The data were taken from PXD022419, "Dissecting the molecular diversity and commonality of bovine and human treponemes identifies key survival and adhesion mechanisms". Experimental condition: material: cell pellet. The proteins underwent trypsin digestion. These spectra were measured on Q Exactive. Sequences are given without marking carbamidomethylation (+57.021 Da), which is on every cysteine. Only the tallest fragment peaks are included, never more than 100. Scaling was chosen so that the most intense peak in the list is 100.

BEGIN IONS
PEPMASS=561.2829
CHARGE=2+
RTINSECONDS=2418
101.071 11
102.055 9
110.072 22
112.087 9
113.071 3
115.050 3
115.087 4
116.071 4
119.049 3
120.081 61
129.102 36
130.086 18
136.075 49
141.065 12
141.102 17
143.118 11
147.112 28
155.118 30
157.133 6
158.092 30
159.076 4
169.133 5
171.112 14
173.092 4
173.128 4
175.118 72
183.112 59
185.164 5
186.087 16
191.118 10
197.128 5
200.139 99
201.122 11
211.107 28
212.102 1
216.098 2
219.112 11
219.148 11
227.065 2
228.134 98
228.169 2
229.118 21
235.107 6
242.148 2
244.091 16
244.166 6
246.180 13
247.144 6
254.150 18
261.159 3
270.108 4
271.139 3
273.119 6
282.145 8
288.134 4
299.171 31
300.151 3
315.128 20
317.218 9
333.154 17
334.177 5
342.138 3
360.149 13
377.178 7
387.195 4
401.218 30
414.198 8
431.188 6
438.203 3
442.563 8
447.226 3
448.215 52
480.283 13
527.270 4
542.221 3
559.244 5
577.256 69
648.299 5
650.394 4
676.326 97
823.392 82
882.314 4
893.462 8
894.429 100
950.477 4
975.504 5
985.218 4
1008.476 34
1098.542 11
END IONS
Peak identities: Imm-E 102.06; Imm-R-NH3 112.09; Imm-F 120.08; internal-AS-H2O 141.07; y1-NH3 158.09; internal-AS 159.08; y1 175.12; internal-NA 186.09; internal-AF-CO 191.12; a2 200.14; internal-VE-CO 201.12; b2-NH3 211.11; internal-AF 219.11; internal-FV-CO 219.15; b2 228.13; internal-VE 229.12; internal-FV 247.14; y2-NH3 273.12; b3-NH3 282.15; b3 299.17; internal-NAF 333.15; y3-NH3 360.15; y3 377.18; y4-NH3 431.19; internal-AFVE 447.23; y4 448.22; y5-H2O 559.24; y5 577.26; y6 676.33; y7 823.39; y8 894.43; y9 1008.48
Assignment: INAFVEASDR, very high, 99%
Calculated monoisotopic mass: 1120.5513 Da
Explained intensity: 64%
Measured neutral mass: 1120.551 Da